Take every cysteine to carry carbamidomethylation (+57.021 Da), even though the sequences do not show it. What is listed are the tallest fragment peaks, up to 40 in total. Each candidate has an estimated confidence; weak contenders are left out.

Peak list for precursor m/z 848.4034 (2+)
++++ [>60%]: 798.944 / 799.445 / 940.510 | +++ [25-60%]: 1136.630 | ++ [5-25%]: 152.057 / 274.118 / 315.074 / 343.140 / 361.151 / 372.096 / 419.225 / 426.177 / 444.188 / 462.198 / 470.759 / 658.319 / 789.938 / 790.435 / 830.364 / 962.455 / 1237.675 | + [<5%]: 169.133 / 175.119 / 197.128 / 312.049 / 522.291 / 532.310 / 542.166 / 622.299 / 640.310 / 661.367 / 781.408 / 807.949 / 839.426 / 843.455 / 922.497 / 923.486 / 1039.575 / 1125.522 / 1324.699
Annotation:
y4+ 419.225
y5+ 532.310
y8+ 843.455
y9+ 940.510
y9++ 470.759
y10+ 1039.575
y11+ 1136.630
y12+ 1237.675
y13+ 1324.699
b2+ 315.074
b3+ 372.096
y9-H2O+ 922.497
y9-NH3+ 923.486
b3-H3PO4+ 274.118
b4-H3PO4+ 361.151
b5-H3PO4+ 462.198
b5-H2O+ 542.166
b7-H3PO4+ 658.319
internal PV-CO 169.133
internal PV 197.128
internal PPDVI 522.291
Candidates:
#1 S(ph)FGSTPVPPDVIASNK (almost certain, 99%)
Formula: C72H115N18O27P | Calculated mass: 1694.7917 Da | Precursor neutral mass: 1694.792 Da | Stretches of unproven order: S1-F2, P9-V11, A13-K16

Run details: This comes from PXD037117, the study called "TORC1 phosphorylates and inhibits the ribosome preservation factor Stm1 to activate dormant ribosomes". Organisms in this study: Saccharomyces cerevisiae and Homo sapiens. The sample: extract: phosphopeptides (Fe(III)-IMAC enrichment). The mass spectrometer used for acquisition was Orbitrap Fusion Lumos.